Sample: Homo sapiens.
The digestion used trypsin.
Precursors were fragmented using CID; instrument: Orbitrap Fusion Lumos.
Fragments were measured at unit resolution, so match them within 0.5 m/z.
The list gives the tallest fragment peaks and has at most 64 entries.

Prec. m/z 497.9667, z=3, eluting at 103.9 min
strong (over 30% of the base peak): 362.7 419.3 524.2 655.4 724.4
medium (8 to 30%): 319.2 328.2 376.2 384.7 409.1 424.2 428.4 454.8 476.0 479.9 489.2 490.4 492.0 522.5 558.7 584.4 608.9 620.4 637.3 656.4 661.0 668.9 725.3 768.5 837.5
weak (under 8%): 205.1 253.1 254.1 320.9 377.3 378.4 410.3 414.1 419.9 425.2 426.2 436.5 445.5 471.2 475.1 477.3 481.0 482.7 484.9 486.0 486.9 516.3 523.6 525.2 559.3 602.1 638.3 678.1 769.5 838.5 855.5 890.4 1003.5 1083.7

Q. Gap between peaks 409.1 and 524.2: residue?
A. For a gap of 115.1, the match is aspartate (D), with residue mass 115.0.

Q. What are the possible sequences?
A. (+229.16)-ALGLAISLDRPH, 0.99

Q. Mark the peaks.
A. 205.1 is y3^2 | 253.1 is y2 | 319.2 is y5^2 | 328.2 is b5^2 | 362.7 is y6^2 | 376.2 is b6-H2O^2 or b6-NH3^2 | 384.7 is b6^2 | 409.1 is y3 | 414.1 is b2 | 419.3 is y7^2 | 428.4 is b7^2 | 454.8 is y8^2 | 471.2 is b3 | 476.0 is b8-H2O^2 | 484.9 is b8^2 | 492.0 is precursor-H2O^3 | 524.2 is y4 | 525.2 is y4+i | 584.4 is b4 | 620.4 is b10^2 | 637.3 is y5 | 638.3 is y5+i | 655.4 is b5 | 656.4 is b5+i | 668.9 is b11^2 | 724.4 is y6 | 725.3 is y6+i | 768.5 is b6 | 769.5 is b6+i | 837.5 is y7 or b7-H2O | 855.5 is b7 | 1083.7 is b9